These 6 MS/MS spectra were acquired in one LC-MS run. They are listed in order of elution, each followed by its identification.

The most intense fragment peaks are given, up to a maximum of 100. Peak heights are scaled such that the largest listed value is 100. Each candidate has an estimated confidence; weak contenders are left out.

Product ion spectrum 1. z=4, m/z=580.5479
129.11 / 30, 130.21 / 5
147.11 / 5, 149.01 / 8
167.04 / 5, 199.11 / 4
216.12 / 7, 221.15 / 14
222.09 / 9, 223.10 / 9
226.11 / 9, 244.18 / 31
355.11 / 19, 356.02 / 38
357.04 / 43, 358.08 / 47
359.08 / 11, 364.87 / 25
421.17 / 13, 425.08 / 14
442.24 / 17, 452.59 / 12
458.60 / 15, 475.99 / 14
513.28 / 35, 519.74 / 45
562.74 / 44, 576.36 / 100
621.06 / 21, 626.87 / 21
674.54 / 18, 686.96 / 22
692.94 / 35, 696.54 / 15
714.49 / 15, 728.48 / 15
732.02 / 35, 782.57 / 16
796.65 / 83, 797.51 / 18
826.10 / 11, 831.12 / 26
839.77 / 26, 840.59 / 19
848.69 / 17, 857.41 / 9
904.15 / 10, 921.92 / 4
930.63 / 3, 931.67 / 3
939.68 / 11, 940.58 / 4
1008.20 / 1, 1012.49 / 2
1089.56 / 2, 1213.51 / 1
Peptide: EDDRISRPHPSTAESKAPTPK (prob. 99%)
Explained intensity: 51%; From protein: La-related protein 4 (LARP4, Q71RC2)
Fragment ions:
y1-H2O 129.11
y1 147.11
y2-H2O 226.11
y2 244.18
y7++ 364.87
y4-NH3 or b11-H2O+++ 425.08
y4 442.24
y5 513.28
prec-H2O++++ 576.36
b17+++ 626.87
b19+++ 692.94
b12++ 696.54
y7 728.48
b13++ 732.02
b14++ 796.65
b15-H2O++ 831.12
b15++ 839.77
y8 857.41
b16++ 904.15
b17-H2O++ 930.63
b17++ 939.68
y12 1213.51

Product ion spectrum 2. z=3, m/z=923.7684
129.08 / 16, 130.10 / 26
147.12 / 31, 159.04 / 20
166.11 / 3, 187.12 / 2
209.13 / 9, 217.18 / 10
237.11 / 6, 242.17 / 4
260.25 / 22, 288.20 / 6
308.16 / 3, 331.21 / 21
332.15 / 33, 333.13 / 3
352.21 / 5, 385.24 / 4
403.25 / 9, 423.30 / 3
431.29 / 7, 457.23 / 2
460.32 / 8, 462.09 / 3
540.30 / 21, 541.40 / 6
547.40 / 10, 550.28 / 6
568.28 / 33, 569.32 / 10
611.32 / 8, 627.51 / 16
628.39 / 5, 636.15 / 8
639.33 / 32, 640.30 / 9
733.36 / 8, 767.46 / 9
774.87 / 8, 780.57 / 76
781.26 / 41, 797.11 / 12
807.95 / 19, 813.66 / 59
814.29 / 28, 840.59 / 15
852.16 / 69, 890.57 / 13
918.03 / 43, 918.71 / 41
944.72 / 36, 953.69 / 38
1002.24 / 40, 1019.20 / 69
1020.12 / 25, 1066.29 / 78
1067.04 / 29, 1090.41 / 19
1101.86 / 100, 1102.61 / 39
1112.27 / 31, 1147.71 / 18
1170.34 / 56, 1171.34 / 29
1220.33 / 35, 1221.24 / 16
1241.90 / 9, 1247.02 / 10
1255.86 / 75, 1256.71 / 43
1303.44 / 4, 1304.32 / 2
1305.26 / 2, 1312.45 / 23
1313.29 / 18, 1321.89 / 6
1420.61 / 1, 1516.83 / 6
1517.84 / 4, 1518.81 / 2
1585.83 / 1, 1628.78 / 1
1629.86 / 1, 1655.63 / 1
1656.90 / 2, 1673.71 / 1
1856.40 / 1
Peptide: TDDVHAKDNTRPGANSPEMWSEAIK (prob. 99%)
Explained intensity: 74%; From protein: ATP-dependent RNA helicase DDX1 (DDX1, Q92499)
Fragment ions:
y1-H2O 129.08
y1-NH3 130.10
y1 147.12
imm(W) 159.04
y3++ 166.11
b2 217.18
y2-H2O 242.17
y2 260.25
y3 331.21
b3 332.15
a4 403.25
b4 431.29
y4 460.32
a5 or b10-H2O++ 540.30
y5 547.40
b5-H2O 550.28
b5 568.28
b5 isotope 569.32
a6 611.32
b11++ 627.51
b18+++ 636.15
b6 639.33
b6 isotope 640.30
y6 733.36
b7 767.46
y21+++ 780.57
b15++ 797.11
y22+++ 813.66
b16++ 840.59
y23+++ 852.16
y24+++ 890.57
prec-H2O+++ 918.03
y17++ 944.72
b18++ 953.69
y18++ 1002.24
b19++ 1019.20
y19++ 1066.29
y9 1090.41
y20++ 1101.86
b20++ 1112.27
y21++ 1170.34
b22++ 1220.33
b23-H2O++ or b23-NH3++ 1247.02
b23++ 1255.86
b24++ 1312.45
y14 1516.83
y14 isotope 1517.84

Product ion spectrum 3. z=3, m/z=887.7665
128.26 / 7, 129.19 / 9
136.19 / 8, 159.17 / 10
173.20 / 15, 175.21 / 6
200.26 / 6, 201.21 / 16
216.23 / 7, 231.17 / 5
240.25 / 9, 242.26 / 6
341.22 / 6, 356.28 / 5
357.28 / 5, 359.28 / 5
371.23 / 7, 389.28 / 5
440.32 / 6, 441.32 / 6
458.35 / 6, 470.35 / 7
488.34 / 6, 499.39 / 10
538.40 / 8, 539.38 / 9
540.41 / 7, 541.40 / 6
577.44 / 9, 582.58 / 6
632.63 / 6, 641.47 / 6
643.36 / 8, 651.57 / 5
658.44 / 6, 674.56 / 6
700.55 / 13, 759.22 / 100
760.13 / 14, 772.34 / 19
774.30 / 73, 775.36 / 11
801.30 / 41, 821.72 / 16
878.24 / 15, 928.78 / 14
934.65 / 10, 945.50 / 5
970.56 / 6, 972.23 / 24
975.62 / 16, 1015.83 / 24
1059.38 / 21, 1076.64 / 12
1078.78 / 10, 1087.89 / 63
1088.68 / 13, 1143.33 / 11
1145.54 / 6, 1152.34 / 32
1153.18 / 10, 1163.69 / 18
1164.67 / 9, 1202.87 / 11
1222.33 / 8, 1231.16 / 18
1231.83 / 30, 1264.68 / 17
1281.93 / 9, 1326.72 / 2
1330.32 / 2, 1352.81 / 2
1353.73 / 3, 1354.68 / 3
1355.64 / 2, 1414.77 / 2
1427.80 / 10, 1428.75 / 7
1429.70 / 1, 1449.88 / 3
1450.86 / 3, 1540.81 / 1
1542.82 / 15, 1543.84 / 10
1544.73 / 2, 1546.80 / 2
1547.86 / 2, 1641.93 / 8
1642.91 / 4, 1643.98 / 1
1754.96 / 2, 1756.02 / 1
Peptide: VTGTEGSSSTLVDYTSTSSTGGSPVRK (prob. 99%)
Explained intensity: 56%; From protein: E3 ubiquitin-protein ligase RBBP6 (RBBP6, Q7Z6E9)
Fragment ions:
y1-H2O 129.19
imm(Y) 136.19
a2 173.20
b2 201.21
b3-H2O 240.25
b4-H2O 341.22
b4 359.28
b5-H2O 470.35
b5 488.34
y4 499.39
y12++ 582.58
y6 643.36
y7 700.55
y15++ 772.34
y8 801.30
y16++ 821.72
y17++ 878.24
y18++ 928.78
y19++ 972.23
y10 975.62
y20++ 1015.83
y21++ 1059.38
y11 1076.64
y22-H2O++ 1078.78
y22++ 1087.89
y23-H2O++ 1143.33
y23++ 1152.34
y12 1163.69
y12 isotope 1164.67
y24++ 1202.87
y25-H2O++ 1222.33
y25++ 1231.16
y13 1264.68
y26++ 1281.93
y14 1427.80
y14 isotope 1428.75
y15 1542.82
y15 isotope 1543.84
y16 1641.93
y16 isotope 1642.91
y17 1754.96
y17 isotope 1756.02

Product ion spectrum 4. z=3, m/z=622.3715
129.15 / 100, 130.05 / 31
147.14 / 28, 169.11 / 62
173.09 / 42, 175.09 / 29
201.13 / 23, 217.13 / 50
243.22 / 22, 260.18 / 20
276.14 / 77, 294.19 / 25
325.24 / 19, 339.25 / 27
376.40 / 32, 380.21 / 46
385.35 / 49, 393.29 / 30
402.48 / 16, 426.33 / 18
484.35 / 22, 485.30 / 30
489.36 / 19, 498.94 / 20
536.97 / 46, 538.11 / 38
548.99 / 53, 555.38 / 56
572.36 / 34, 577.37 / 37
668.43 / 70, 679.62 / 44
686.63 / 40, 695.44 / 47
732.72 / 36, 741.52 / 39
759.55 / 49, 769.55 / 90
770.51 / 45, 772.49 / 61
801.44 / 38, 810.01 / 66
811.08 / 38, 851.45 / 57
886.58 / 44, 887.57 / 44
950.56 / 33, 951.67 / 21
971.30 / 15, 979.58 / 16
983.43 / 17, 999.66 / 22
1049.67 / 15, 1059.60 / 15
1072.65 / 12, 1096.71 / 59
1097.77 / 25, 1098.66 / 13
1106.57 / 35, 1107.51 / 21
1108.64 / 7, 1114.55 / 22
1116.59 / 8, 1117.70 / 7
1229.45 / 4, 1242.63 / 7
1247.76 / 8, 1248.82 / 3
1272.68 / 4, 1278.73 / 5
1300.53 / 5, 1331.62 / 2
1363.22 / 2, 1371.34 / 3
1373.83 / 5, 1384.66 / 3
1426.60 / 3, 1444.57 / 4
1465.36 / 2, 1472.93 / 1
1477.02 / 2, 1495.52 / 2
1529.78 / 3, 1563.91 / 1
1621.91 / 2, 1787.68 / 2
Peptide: RGLNGGITPLNSISPLKK (prob. 98%)
Explained intensity: 34%; From protein: Cytoplasmic polyadenylation element-binding protein 4 (CPEB4, Q17RY0)
Fragment ions:
a1 or y1-H2O 129.15
y1 147.14
y4++ 243.22
b8++ 385.35
y4 485.30
y10++ 548.99
b6 555.38
y5 572.36
b7 668.43
b8 769.55
b8 isotope 770.51
y7 772.49
y8 886.58
b10 979.58
y9 999.66
y10 1096.71
y10 isotope 1097.77

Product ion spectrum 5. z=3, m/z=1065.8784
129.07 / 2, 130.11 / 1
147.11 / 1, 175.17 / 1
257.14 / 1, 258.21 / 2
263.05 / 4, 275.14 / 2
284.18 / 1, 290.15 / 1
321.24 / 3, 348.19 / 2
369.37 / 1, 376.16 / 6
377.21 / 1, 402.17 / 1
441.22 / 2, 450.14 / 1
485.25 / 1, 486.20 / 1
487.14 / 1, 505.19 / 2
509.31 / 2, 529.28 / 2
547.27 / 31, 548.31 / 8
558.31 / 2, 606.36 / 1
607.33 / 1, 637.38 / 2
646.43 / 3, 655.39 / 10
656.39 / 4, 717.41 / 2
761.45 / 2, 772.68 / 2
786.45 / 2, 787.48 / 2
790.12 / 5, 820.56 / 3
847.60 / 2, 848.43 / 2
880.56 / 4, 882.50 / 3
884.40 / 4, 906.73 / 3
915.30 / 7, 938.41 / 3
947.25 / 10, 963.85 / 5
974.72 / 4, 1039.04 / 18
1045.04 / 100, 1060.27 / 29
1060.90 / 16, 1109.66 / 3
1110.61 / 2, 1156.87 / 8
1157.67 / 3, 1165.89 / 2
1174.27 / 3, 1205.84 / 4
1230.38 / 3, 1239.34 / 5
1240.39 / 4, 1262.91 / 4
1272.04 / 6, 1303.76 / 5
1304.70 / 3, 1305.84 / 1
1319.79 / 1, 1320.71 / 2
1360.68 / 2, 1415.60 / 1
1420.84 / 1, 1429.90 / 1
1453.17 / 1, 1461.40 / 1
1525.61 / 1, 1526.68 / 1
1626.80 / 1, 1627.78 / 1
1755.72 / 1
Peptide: VLM[Oxidation]GRVPDRGGRPNEIEPPPPEMPPWQK (prob. 90%)
Explained intensity: 22%
Fragment ions:
y1-H2O 129.07
y5 655.39
y5 isotope 656.39
y6 786.45
b16++ 882.50
b8 884.40
y7 915.30
b17++ 947.25
b26+++ 974.72
prec-H2O+++ 1060.27
y9 1109.66
y9 isotope 1110.61
y20++ 1156.87

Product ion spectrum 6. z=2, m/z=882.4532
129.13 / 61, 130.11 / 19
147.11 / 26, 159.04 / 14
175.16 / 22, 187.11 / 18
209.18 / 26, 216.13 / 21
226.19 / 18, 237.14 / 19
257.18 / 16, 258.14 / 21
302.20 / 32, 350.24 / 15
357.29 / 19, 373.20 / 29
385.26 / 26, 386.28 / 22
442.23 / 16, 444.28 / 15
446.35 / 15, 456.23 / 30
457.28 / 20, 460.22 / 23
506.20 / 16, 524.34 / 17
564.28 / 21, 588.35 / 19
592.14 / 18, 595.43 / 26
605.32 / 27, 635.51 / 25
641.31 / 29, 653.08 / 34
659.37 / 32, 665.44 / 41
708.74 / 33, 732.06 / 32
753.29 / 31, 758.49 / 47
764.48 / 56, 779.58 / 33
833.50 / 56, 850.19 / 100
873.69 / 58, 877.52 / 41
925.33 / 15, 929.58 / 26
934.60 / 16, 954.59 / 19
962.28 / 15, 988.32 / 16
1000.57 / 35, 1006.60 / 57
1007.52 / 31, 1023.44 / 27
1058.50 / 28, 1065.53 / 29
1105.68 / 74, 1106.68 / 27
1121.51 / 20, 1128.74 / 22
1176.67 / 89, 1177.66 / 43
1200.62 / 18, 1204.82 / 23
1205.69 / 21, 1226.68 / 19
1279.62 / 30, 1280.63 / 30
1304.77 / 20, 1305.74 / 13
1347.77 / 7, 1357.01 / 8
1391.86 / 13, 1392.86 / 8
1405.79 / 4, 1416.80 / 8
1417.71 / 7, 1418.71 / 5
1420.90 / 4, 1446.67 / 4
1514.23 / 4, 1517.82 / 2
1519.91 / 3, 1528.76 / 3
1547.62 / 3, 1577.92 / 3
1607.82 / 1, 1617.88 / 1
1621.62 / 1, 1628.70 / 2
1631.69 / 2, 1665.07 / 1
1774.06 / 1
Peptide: DADASKAVEIVTSTSAAK (prob. 99%)
Explained intensity: 49%; From protein: Zinc finger protein 638 (ZNF638, Q14966)
Fragment ions:
y1-H2O 129.13
y1 147.11
a2 159.04
b2 187.11
b3 302.20
b4 373.20
b5-H2O 442.23
b9++ 444.28
b5 460.22
y6 564.28
b6 588.35
b7-H2O 641.31
y13++ 653.08
b7 659.37
y7 665.44
y15++ 732.06
b8 758.49
y8 764.48
prec-H2O++ 873.69
y9 877.52
b10 1000.57
y10 1006.60
y10 isotope 1007.52
y11 1105.68
y11 isotope 1106.68
y12 1176.67
y12 isotope 1177.66
b12 1200.62
y13 1304.77
y13 isotope 1305.74
y14 1391.86
y14 isotope 1392.86
b16-H2O 1528.76
y16 1577.92
b17 1617.88

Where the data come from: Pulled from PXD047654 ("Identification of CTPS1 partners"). Taxonomy: Homo sapiens. Digestion enzyme: trypsin. The spectra come from Orbitrap Fusion, and fragmentation was by HCD. The fragment scans are low resolution (about ±0.5 m/z).